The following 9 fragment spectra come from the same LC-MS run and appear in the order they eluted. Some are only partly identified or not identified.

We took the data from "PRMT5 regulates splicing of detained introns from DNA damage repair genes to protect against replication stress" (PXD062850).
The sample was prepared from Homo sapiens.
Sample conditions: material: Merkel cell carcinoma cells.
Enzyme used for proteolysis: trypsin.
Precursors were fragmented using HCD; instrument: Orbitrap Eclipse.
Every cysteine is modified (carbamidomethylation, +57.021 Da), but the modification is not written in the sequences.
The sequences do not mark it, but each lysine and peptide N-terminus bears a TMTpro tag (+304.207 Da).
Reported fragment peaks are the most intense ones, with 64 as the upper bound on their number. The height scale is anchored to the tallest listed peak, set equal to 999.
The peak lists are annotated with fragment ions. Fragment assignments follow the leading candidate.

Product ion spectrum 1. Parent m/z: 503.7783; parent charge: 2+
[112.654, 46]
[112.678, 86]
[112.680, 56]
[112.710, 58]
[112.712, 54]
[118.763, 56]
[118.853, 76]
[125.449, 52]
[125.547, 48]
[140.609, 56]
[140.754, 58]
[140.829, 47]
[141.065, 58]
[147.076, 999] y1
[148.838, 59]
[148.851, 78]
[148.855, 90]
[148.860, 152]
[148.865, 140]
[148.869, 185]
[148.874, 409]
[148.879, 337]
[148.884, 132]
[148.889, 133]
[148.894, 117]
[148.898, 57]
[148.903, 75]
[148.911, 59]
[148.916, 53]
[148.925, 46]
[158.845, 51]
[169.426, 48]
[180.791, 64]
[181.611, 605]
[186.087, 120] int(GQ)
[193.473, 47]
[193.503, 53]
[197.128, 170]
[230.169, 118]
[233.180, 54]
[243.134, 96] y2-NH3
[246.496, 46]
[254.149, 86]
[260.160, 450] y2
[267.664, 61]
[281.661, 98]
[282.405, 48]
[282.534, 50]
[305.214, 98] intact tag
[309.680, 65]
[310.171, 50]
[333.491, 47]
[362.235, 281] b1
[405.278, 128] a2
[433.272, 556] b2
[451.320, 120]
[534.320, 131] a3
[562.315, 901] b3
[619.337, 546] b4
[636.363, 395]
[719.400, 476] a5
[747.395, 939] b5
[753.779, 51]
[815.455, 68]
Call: GAEGQLQ, 0.98
Mods: only the fixed ones | Calculated monoisotopic mass: 1005.5416 Da | Error: +0.5 ppm

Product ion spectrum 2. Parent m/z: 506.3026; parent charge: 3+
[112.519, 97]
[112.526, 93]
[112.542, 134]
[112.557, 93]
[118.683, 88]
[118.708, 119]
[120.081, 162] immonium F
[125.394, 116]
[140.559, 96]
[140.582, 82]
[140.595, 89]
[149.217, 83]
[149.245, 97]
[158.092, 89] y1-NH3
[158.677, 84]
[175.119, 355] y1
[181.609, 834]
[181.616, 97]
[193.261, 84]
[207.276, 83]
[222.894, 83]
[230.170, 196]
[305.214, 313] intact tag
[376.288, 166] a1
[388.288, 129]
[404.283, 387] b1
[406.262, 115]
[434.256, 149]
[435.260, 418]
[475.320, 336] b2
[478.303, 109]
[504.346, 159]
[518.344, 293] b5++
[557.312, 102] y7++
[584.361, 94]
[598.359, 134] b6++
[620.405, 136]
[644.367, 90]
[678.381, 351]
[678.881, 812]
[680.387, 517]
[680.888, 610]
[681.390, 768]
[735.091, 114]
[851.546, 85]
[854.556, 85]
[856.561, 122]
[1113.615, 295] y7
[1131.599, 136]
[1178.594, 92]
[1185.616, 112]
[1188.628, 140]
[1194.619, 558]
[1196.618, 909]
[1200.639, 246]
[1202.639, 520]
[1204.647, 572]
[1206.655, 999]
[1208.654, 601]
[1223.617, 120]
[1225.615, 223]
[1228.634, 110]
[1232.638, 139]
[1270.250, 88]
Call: VAAGKCFR, 0.90
Mods: only the fixed ones | Calculated monoisotopic mass: 1515.8841 Da | Error: +1.2 ppm

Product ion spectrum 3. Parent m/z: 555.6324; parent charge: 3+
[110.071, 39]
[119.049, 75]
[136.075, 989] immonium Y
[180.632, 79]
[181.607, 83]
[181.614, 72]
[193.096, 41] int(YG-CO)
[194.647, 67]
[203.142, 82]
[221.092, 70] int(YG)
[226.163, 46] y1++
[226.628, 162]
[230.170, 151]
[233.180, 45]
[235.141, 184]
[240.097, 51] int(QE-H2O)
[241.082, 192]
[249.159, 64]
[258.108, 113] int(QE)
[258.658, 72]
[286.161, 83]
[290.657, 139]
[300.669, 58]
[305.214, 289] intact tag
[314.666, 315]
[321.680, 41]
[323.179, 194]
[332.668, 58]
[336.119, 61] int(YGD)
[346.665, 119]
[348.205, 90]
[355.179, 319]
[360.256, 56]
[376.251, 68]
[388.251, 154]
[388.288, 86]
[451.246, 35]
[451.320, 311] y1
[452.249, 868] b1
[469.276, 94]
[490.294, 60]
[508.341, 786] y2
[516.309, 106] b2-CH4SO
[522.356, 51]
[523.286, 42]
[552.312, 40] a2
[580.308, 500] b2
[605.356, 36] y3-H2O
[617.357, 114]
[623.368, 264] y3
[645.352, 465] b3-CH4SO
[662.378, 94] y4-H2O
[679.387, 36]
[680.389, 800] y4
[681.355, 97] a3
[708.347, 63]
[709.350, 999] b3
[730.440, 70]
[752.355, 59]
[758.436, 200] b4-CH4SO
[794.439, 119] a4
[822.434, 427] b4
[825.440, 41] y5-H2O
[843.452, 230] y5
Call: M(ox)QELYGDGK, 0.99
Mods: oxidation on M1 | Calculated monoisotopic mass: 1663.8737 Da | Error: +1.0 ppm

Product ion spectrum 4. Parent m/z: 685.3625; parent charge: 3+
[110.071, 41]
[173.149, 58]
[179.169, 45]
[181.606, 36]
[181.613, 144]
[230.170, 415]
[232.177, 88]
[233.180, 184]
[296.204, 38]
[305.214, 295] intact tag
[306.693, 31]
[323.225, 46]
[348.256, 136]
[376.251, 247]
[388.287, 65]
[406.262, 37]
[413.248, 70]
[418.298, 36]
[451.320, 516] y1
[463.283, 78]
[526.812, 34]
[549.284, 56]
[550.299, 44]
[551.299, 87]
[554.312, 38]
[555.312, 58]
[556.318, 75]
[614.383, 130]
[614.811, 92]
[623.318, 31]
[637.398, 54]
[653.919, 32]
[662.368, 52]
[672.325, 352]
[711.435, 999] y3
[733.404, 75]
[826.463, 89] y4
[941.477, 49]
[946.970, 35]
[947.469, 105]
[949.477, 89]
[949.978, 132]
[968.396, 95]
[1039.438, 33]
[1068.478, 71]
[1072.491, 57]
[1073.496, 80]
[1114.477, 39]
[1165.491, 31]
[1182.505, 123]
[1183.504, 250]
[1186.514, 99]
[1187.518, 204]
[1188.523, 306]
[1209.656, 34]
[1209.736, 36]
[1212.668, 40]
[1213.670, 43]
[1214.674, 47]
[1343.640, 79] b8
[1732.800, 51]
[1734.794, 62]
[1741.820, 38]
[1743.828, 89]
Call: FEQEYLNDLM(ox)K, 0.80 or another sequence or form, 0.20

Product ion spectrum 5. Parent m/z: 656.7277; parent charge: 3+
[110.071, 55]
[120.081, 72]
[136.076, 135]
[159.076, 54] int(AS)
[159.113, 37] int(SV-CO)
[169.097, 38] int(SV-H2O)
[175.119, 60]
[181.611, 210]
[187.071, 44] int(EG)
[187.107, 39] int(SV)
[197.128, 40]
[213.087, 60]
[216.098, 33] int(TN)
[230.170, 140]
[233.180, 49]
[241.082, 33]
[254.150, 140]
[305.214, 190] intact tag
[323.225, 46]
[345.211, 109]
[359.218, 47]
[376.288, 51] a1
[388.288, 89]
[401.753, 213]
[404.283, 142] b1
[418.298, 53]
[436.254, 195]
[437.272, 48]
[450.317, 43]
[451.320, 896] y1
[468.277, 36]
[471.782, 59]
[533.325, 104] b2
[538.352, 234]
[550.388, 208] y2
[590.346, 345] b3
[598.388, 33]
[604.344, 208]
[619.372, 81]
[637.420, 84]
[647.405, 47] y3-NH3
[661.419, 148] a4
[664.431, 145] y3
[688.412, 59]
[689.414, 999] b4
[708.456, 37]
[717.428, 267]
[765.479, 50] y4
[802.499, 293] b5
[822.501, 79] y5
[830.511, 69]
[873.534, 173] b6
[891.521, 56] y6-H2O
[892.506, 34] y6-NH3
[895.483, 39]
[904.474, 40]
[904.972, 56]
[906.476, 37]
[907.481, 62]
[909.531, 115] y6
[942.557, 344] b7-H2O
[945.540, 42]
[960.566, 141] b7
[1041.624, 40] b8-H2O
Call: VEGVLASVSGTNVK, 0.99
Mods: only the fixed ones | Calculated monoisotopic mass: 1967.1548 Da | Error: +3.3 ppm

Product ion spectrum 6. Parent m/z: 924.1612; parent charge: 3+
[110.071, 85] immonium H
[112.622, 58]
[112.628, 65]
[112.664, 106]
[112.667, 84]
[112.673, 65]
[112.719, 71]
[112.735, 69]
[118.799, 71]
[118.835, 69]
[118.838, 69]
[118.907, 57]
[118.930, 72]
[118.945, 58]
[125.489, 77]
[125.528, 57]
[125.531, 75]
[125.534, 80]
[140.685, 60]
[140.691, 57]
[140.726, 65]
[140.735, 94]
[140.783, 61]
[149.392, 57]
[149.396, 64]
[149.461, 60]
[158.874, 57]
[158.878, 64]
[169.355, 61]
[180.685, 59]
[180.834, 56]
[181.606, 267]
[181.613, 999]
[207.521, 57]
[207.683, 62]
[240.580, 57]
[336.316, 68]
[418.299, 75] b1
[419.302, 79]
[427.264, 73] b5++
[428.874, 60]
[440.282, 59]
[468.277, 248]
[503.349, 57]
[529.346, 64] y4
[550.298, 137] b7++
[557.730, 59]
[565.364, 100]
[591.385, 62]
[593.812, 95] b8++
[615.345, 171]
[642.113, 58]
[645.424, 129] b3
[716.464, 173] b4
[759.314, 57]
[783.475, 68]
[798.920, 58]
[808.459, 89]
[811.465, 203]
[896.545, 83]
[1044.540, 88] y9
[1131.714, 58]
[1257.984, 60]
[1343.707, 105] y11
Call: ILNAHMDSLQWIDQNSALLQR, 0.90
Mods: only the fixed ones | Calculated monoisotopic mass: 2769.4557 Da | Error: +2.2 ppm

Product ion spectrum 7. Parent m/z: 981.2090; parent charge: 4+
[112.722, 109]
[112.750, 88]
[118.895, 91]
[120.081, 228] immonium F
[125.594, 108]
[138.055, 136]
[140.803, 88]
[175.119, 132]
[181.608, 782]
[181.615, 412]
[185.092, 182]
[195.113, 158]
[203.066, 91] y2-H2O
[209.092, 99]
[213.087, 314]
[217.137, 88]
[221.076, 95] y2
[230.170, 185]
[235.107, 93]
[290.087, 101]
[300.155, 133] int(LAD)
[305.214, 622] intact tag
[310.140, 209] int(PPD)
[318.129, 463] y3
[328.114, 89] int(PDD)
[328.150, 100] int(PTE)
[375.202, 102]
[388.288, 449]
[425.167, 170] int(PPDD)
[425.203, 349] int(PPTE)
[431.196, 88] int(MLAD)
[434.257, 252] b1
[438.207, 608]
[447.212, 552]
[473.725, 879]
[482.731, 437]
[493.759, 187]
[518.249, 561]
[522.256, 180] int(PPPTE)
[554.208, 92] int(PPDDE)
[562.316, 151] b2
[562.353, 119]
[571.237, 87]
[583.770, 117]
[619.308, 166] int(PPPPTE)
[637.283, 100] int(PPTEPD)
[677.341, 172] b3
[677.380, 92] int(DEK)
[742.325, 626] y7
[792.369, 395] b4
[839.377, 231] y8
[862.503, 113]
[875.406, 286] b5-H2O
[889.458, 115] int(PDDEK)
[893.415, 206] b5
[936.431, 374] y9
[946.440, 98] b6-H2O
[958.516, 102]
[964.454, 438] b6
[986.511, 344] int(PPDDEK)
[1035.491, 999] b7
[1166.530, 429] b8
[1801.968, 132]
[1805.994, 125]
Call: EQDDTAAMLADFIDCPPDDEKPPPPTEPDS, 0.90
Mods: only the fixed ones | Calculated monoisotopic mass: 3920.8105 Da | Error: -0.9 ppm

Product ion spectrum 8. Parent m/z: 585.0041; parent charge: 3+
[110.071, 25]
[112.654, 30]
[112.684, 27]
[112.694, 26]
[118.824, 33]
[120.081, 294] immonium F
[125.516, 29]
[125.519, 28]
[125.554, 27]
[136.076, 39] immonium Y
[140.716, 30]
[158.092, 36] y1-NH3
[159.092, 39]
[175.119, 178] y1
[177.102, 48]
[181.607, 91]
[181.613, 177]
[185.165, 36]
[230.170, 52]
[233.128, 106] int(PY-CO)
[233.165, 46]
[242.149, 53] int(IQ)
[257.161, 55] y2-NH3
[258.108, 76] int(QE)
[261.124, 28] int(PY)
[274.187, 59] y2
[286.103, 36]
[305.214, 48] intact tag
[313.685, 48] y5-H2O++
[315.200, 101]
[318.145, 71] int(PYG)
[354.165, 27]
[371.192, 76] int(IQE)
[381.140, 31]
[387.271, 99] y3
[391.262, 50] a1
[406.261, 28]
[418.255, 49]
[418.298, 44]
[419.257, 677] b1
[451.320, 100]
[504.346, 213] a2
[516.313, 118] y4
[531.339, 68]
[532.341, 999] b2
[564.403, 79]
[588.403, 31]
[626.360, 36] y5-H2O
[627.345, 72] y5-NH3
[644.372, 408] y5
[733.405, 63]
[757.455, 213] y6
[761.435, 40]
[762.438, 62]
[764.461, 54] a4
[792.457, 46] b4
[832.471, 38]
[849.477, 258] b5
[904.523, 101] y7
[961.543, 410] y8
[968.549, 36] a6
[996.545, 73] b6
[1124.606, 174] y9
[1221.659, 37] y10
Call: NLPYGFIQELVR, 0.99
Mods: only the fixed ones | Calculated monoisotopic mass: 1751.9895 Da | Error: +0.6 ppm

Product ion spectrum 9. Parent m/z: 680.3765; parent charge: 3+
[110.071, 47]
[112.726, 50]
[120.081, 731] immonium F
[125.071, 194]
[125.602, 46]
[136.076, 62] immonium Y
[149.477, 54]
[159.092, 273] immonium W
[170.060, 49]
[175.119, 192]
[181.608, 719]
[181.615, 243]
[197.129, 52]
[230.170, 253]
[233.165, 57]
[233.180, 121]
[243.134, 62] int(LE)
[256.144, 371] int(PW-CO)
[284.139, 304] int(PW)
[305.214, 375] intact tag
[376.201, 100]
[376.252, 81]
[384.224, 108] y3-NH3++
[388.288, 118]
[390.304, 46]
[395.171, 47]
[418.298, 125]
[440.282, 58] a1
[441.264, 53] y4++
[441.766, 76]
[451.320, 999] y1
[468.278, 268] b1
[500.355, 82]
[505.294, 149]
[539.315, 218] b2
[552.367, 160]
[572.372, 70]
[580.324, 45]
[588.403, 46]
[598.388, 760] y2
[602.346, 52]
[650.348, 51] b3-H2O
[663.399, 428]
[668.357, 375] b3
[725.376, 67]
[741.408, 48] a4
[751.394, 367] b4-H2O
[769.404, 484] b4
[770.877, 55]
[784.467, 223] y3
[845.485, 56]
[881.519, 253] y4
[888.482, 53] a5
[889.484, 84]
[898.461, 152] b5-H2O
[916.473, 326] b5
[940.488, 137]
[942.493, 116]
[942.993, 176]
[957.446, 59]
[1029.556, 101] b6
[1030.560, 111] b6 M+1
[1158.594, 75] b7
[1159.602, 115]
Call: YAETFLEPWFK, 0.99
Mods: only the fixed ones | Calculated monoisotopic mass: 2038.1061 Da | Error: +0.8 ppm